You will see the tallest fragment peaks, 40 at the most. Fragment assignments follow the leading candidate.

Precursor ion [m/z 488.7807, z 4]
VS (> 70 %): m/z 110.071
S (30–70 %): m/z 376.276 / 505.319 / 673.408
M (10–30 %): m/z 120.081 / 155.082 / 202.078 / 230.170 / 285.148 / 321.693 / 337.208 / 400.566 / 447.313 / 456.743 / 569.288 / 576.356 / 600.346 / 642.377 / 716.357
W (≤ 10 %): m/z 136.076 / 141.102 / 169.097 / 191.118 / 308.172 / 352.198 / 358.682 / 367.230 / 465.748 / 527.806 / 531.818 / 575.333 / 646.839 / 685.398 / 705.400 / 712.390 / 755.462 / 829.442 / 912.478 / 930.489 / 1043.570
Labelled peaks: {"376.276": "y1 +K[TMT6plex]", "505.319": "y2 +Q[Deamidated]", "576.356": "y3 +A", "673.408": "y4 +P", "337.208": "y4^2", "367.230": "b1 +[TMT6plex]-H", "569.288": "b3 +SD", "285.148": "b3^2", "716.357": "b4 +F", "358.682": "b4^2", "829.442": "b5 +I", "930.489": "b6 +T", "465.748": "b6^2", "1043.570": "b7 +L", "912.478": "b6-H2O", "456.743": "b6-H2O^2", "141.102": "PA-CO internal", "169.097": "PA internal", "352.198": "TLH internal", "110.071": "Imm-H", "120.081": "Imm-F", "230.170": "whole tag"}
Proposed peptide: [TMT6plex]-HSDFITLHVPAQ[Deamidated]K[TMT6plex]
Reliability: 65%
Could also be: [TMT6plex]-HSDFITIHVPAQ[Deamidated]K[TMT6plex] 30%
Mass alone cannot separate the I and L versions.
Precursor neutral mass: 1951.094 Da

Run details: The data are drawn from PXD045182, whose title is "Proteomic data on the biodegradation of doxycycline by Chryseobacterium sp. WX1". In terms of species, the sample is from Chryseobacterium sp. P567. The proteins had been digested by trypsin. Data were collected with HCD fragmentation on Orbitrap Exploris 480.